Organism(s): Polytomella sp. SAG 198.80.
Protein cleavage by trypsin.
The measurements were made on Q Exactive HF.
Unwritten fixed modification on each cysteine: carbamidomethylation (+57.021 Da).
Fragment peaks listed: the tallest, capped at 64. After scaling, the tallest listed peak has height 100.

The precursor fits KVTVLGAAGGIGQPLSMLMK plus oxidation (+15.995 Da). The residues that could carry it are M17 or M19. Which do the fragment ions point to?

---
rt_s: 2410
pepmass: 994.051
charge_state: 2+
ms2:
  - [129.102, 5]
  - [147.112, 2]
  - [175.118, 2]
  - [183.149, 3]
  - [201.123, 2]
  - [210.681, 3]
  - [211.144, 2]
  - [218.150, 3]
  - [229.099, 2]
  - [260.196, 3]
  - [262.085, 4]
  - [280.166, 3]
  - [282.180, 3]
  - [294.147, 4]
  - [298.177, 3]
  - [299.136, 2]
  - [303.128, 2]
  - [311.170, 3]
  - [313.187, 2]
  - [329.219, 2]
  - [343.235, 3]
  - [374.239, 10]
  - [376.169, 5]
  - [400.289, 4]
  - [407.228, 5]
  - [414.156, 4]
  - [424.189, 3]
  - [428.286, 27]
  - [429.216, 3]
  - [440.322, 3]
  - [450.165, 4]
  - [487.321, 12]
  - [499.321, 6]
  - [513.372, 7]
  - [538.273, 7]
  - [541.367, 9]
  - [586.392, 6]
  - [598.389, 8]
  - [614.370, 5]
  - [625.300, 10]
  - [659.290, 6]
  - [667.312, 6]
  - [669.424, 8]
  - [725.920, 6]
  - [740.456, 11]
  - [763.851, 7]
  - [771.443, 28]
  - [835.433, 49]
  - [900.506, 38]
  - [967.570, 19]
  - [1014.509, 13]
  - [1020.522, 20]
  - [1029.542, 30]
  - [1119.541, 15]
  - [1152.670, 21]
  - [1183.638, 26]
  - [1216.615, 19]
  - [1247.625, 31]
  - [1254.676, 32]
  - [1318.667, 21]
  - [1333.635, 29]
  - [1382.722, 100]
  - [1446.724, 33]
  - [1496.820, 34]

y2+ at 294.147 and y3+ at 407.228: consistent with M19, not with M17. The modification is placed on M19, which gives KVTVLGAAGGIGQPLSMLM(ox)K.

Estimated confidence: 90%
What each peak is: 129.10 = y1-H2O+, 147.11 = y1+, 211.14 = b2-NH3+, 280.17 = internal PLS-H2O, 294.15 = y2+, 298.18 = internal PLS, 313.19 = internal LGAA, 329.22 = b3+, 400.29 = a4+, 407.23 = y3+, 428.29 = b4+, 429.22 = internal PLSM, 513.37 = a5+, 538.27 = y4+, 541.37 = b5+, 598.39 = b6+, 625.30 = y5+, 669.42 = b7+, 740.46 = b8+, 771.44 = y7-CH4SO+, 835.43 = y7+, 967.57 = b11+, 1020.52 = y9+, 1152.67 = b13+, 1183.64 = y12-CH4SO+, 1247.63 = y12+, 1254.68 = y13-CH4SO+, 1318.67 = y13+, 1446.72 = y15+